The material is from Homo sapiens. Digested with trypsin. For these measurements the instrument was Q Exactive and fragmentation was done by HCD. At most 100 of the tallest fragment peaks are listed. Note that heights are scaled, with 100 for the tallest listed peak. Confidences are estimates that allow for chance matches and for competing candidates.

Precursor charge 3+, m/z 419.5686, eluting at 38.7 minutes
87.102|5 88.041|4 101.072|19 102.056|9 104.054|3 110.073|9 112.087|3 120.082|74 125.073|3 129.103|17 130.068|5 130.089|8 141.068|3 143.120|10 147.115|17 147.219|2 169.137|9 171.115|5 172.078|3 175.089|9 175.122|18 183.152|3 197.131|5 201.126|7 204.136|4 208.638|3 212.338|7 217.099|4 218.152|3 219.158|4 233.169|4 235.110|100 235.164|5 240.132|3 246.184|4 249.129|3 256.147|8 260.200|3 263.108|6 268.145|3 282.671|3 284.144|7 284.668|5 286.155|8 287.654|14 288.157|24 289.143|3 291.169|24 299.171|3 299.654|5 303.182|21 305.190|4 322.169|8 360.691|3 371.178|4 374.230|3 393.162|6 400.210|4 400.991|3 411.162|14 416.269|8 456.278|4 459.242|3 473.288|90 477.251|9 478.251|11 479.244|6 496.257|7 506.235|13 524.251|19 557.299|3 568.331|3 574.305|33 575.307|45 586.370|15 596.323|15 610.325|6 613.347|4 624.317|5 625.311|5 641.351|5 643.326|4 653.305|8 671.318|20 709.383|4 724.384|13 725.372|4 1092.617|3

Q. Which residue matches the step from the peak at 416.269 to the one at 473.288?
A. The interval measures 57.019 and matches glycine (G), residue mass 57.021.

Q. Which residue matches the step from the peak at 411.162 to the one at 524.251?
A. Measured gap 113.089 versus residue mass 113.084: a match to leucine or isoleucine (L/I).

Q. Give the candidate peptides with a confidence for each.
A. ESHGIFLGLQR
Probability correct: 99%

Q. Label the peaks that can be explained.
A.
  473.288 y_4
  120.082 imm. F
  303.182 y_2
  671.318 b_6
  524.251 b_5
  101.072 imm. Q
  175.122 y_1
  586.370 y_5
  411.162 b_4
  506.235 b_5-H2O
  110.073 imm. H
  102.056 a_1
  286.155 y_2-NH3
  416.269 y_3
  653.305 b_6-H2O
  496.257 a_5
  393.162 b_4-H2O
  643.326 a_6
  208.638 y_3(2+)
  112.087 imm. R-NH3

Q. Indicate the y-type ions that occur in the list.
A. y1, y2, y3, y4 and y5.